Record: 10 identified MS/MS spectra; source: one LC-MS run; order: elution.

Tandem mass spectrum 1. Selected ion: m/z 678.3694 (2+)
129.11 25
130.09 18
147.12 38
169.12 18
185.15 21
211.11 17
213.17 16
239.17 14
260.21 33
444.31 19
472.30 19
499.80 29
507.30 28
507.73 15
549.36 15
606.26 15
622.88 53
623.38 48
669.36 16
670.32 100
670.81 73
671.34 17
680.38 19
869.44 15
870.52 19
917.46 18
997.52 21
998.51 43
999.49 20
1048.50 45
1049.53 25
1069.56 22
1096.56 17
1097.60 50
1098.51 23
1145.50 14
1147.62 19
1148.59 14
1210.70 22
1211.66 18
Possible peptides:
- NGRPEDSLQVLK - strong
Cleavages seen: 4 of 11 | Source protein: Enolase (eno, A9A429) | Order taken from the database: N1-L8
Matched peaks: 129.11 y1-H2O; 147.12 y1; 260.21 y2; 869.44 b8; 997.52 b9; 1096.56 b10

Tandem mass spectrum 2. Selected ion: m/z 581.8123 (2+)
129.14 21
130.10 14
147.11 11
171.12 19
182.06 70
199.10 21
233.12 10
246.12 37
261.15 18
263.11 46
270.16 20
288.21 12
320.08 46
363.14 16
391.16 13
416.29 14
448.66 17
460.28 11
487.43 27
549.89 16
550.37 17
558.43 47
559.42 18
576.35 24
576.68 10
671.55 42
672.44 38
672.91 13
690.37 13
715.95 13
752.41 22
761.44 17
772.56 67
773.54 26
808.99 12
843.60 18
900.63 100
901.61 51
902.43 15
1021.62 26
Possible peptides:
- DM[Oxidation]GATIAAGIVK - very strong
Cleavages seen: 9 of 11 | Source protein: Elongation factor 1-alpha (tuf, A9A3J8) | Order taken from the database: D1-M2, G9-I10
Matched peaks: 129.14 y1-H2O; 147.11 y1; 246.12 y2; 263.11 b2; 320.08 b3; 363.14 a4; 391.16 b4; 416.29 y4; 487.43 y5; 558.43 y6; 559.42 y6 iso1; 671.55 y7; 772.56 y8; 773.54 y8 iso1; 843.60 y9; 900.63 y10; 901.61 y10 iso1

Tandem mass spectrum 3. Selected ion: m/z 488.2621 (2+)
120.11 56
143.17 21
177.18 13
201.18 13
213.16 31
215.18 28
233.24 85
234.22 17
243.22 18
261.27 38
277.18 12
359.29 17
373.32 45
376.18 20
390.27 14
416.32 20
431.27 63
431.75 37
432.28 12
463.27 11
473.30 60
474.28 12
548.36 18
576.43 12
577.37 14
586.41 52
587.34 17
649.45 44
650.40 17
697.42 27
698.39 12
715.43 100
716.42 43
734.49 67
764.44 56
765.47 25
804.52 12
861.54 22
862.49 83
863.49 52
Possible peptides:
- IFEIGGPDK - very strong
Cleavages seen: 6 of 8 | Source protein: NAD-dependent epimerase/dehydratase (Nmar_0977, A9A3E1) | Order taken from the database: P7-K9
Matched peaks: 120.11 imm F; 233.24 a2; 243.22 b2-H2O; 261.27 b2; 359.29 y3; 390.27 b3; 416.32 y4; 431.75 y8++; 473.30 y5; 474.28 y5 iso1; 586.41 y6; 587.34 y6 iso1; 697.42 y7-H2O; 715.43 y7; 716.42 y7 iso1; 862.49 y8; 863.49 y8 iso1

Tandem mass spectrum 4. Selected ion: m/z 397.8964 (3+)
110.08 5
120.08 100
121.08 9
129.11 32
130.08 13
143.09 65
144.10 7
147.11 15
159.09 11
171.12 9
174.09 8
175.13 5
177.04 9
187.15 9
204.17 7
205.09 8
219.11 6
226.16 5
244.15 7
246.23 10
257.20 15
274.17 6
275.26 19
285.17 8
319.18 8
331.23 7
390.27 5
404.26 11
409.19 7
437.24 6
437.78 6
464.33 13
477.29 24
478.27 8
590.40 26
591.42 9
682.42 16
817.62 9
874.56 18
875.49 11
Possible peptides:
- GLFGGGIISDKK - very strong
Cleavages seen: 8 of 11 | Source protein: Transcriptional regulator, TrmB (Nmar_0114, A9A153) | Order taken from the database: G1-L2, G5-I7
Matched peaks: 120.08 imm F; 129.11 y1-H2O; 143.09 a2; 147.11 y1; 171.12 b2; 257.20 y2-H2O; 275.26 y2; 390.27 y3; 404.26 a5; 409.19 y8++; 437.78 y9++; 477.29 y4; 478.27 y4 iso1; 590.40 y5; 591.42 y5 iso1; 817.62 y8; 874.56 y9; 875.49 y9 iso1

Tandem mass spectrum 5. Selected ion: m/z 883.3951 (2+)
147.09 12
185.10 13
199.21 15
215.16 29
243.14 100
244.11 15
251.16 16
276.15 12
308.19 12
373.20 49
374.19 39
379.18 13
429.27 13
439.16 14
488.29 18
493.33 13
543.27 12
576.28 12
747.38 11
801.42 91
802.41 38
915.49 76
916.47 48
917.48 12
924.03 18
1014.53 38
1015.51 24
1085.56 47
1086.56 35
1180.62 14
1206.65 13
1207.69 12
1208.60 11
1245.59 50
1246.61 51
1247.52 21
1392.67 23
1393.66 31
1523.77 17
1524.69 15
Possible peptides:
- IEMFC[Carbamidomethyl]AVNPSEDPEK - very strong
Cleavages seen: 11 of 14 | Source protein: UPF0201 protein Nmar_1779 (Nmar_1779, A9A3X5) | Order taken from the database: I1-E2, P9-E11
Matched peaks: 147.09 y1; 215.16 a2; 243.14 b2; 276.15 y2; 373.20 y3; 488.29 y4; 493.33 a4; 543.27 y10++; 801.42 y7; 802.41 y7 iso1; 915.49 y8; 916.47 y8 iso1; 1014.53 y9; 1015.51 y9 iso1; 1085.56 y10; 1086.56 y10 iso1; 1245.59 y11; 1392.67 y12; 1393.66 b12; 1523.77 y13; 1524.69 y13 iso1

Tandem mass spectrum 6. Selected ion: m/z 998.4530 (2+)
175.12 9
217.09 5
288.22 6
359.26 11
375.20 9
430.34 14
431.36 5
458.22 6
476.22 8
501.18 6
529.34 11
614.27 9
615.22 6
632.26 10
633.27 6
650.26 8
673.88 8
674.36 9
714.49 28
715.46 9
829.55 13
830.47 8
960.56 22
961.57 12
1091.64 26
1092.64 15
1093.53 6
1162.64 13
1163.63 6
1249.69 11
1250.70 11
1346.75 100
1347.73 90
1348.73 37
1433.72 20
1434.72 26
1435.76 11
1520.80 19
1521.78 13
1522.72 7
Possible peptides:
- AGMDTSSPSAMMDGQVAAIR - very strong
Cleavages seen: 15 of 19 | Source protein: Delta-aminolevulinic acid dehydratase (Nmar_0509, A9A1Z2) | Order taken from the database: A1-D4, G14-Q15
Matched peaks: 175.12 y1; 288.22 y2; 359.26 y3; 375.20 b4; 430.34 y4; 431.36 y4 iso1; 458.22 b5-H2O; 476.22 b5; 529.34 y5; 632.26 b7-H2O; 650.26 b7; 673.88 y13++; 714.49 y7; 715.46 y7 iso1; 829.55 y8; 830.47 y8 iso1; 960.56 y9; 961.57 y9 iso1; 1091.64 y10; 1092.64 y10 iso1; 1162.64 y11; 1163.63 y11 iso1; 1249.69 y12; 1250.70 y12 iso1; 1346.75 y13; 1347.73 y13 iso1; 1433.72 y14; 1520.80 y15; 1521.78 y15 iso1

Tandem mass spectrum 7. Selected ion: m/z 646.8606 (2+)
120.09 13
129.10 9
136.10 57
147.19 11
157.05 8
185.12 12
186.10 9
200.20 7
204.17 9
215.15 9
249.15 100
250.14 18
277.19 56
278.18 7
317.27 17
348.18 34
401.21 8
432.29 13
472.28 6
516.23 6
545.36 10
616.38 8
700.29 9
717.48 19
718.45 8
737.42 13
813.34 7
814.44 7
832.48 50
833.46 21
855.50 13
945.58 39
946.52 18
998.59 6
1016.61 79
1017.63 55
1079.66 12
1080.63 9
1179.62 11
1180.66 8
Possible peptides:
- LYALDTALDLGK - very strong
Cleavages seen: 11 of 11 | Source protein: PEBP family protein (Nmar_0074, A9A113) | Order taken from the database: none
Matched peaks: 129.10 y1-H2O; 136.10 imm Y; 147.19 y1; 204.17 y2; 249.15 a2; 277.19 b2; 317.27 y3; 348.18 b3; 432.29 y4; 545.36 y5; 616.38 y6; 717.48 y7; 718.45 y7 iso1; 814.44 y8-H2O; 832.48 y8; 833.46 y8 iso1; 945.58 y9; 946.52 y9 iso1; 998.59 y10-H2O; 1016.61 y10; 1017.63 y10 iso1; 1179.62 y11; 1180.66 y11 iso1

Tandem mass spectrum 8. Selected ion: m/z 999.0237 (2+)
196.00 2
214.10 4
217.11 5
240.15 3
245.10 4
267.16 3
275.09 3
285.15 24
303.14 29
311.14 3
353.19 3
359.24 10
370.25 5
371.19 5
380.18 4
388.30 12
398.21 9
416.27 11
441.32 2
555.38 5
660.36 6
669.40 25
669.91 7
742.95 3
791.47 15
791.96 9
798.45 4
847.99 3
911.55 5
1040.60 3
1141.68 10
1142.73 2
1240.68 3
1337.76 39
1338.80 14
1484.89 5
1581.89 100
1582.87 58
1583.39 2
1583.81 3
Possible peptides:
- GSSAIPFPVTELENPVPSR - very strong
Cleavages seen: 12 of 18 | Source protein: Uncharacterized protein (Nmar_1255, A9A1H2) | Order taken from the database: G1-A4, P15-V16, P17-R19
Matched peaks: 214.10 b3-H2O; 245.10 y2-NH3; 275.09 a4; 285.15 b4-H2O; 303.14 b4; 359.24 y3; 388.30 a5; 398.21 b5-H2O; 416.27 b5; 441.32 y4-NH3; 555.38 y5; 660.36 b7; 669.40 y6; 742.95 y13++; 791.47 y14++; 798.45 y7; 847.99 y15++; 911.55 y8; 1040.60 y9; 1141.68 y10; 1142.73 y10 iso1; 1240.68 y11; 1337.76 y12; 1338.80 y12 iso1; 1484.89 y13; 1581.89 y14; 1582.87 y14 iso1

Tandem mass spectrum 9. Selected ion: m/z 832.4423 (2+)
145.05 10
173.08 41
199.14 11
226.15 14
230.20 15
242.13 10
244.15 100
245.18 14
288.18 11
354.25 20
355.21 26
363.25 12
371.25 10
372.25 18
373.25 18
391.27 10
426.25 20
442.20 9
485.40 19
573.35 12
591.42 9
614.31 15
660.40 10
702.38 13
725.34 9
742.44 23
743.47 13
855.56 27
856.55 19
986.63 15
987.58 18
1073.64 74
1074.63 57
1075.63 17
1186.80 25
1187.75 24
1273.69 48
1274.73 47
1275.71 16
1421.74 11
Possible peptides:
- TAAFSLSMLQEIQPK - very strong
Cleavages seen: 10 of 14 | Source protein: DEAD/DEAH box helicase domain protein (Nmar_1182, A9A5S3) | Order taken from the database: T1-A2, A3-F4, Q13-K15
Matched peaks: 145.05 a2; 173.08 b2; 226.15 b3-H2O or y2-H2O; 244.15 y2 or b3; 354.25 y3-H2O; 355.21 y3-NH3; 363.25 a4; 372.25 y3; 373.25 b4-H2O; 391.27 b4; 485.40 y4; 573.35 b6-H2O; 591.42 b6; 614.31 y5; 660.40 b7-H2O; 725.34 y6-NH3; 742.44 y6; 743.47 y6 iso1; 855.56 y7; 986.63 y8; 1073.64 y9; 1074.63 y9 iso1; 1186.80 y10; 1273.69 y11; 1274.73 y11 iso1

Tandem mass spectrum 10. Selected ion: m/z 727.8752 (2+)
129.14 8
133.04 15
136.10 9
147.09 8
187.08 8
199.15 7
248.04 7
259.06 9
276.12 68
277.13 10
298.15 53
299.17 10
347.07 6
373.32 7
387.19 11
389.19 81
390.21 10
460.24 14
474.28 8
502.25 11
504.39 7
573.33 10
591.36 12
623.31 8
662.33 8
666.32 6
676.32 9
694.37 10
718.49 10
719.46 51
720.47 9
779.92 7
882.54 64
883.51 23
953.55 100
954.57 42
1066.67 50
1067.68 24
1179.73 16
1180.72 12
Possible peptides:
- DC[Carbamidomethyl]LIAYGASMILK - very strong
Cleavages seen: 10 of 12 | Source protein: DNA-directed RNA polymerase subunit beta (Nmar_0347, A9A459) | Order taken from the database: D1-C2
Matched peaks: 129.14 y1-H2O; 136.10 imm Y; 147.09 y1; 248.04 a2; 259.06 b2-NH3; 276.12 b2; 373.32 y3; 389.19 b3; 390.21 b3 iso1; 474.28 a4; 502.25 b4; 504.39 y4; 573.33 b5; 591.36 y5; 662.33 y6; 719.46 y7; 720.47 y7 iso1; 882.54 y8; 883.51 y8 iso1; 953.55 y9; 954.57 y9 iso1; 1066.67 y10; 1067.68 y10 iso1; 1179.73 y11; 1180.72 y11 iso1

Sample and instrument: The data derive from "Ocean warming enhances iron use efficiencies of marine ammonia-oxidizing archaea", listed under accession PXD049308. Taxon: Nitrosopumilus maritimus SCM1. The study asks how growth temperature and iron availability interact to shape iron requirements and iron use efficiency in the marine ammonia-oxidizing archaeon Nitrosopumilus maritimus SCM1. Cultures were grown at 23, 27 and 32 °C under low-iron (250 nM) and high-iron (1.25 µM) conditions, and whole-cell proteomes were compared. Experimental condition: strain: SCM1; material: whole cells; medium: trace metal clean medium with 1 mM ammonia. The digesting enzyme was trypsin. Data acquired on Orbitrap Fusion. MS2 resolution: low (0.5 m/z tolerance).